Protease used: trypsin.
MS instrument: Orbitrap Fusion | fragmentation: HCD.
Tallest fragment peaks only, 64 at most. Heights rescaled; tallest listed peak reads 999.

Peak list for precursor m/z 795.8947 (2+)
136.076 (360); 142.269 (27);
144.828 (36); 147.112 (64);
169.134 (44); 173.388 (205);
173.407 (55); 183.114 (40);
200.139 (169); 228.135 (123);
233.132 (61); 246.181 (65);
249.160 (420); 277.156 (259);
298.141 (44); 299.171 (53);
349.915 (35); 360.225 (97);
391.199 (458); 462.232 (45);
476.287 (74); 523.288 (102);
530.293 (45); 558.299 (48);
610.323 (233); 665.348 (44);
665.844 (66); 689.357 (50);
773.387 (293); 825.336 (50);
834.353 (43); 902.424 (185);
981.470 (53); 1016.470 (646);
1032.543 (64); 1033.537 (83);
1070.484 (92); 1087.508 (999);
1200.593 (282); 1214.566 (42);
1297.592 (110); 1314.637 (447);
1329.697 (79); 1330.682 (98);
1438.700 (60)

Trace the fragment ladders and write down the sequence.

At charge 2+, a precursor m/z of 795.8947 gives a neutral mass of 1589.775 Da.

y series, C-terminal residue first, counted from water plus a proton (19.018):
y1 147.112: +128.094 = K
y2 246.181: +99.069 = V
y3 360.225: +114.044 = N
y4 523.288: +163.063 = Y
y5 610.323: +87.035 = S
y6 773.387: +163.064 = Y
y7 902.424: +129.037 = E
y8 1016.470: +114.046 = N
y9 1087.508: +71.038 = A
y10 1200.593: +113.085 = L/I
y11 1314.637: +114.044 = N
End of the y ladder to MH+: 276.15 = a mass that would fit L/I + Y

The b series goes from the N-terminus, and its starting value is a proton (1.007):
b2 277.156: +276.149 = a mass that would fit L/I + Y
b3 391.199: +114.043 = N
b? 689.357: +298.158 = residues left unassigned
b? 981.470: +292.113 = a mass that would fit E + Y

These steps get as far as [gap 276.149]NLANEYSYNVK, leaving the gaps open. Mass does not tell L from I, so L stands for either.

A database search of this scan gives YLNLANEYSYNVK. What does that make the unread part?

276.149: YL, 276.147 by calculation
Its calculated mass is 1589.773 Da, and the precursor gives 1589.775.

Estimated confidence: 0.99
What each peak is: Y immonium = 136.076, y1 = 147.112, LN-CO internal = 200.139, LN internal = 228.135, y2 = 246.181, a2 = 249.160, b2 = 277.156, NLA internal = 299.171, y3 = 360.225, b3 = 391.199, y4 = 523.288, b5-NH3 = 558.299, y5 = 610.323, b6 = 689.357, y6 = 773.387, y7 = 902.424, b8 = 981.470, y8 = 1016.470, y9-NH3 = 1070.484, y9 = 1087.508, y10 = 1200.593, y11 = 1314.637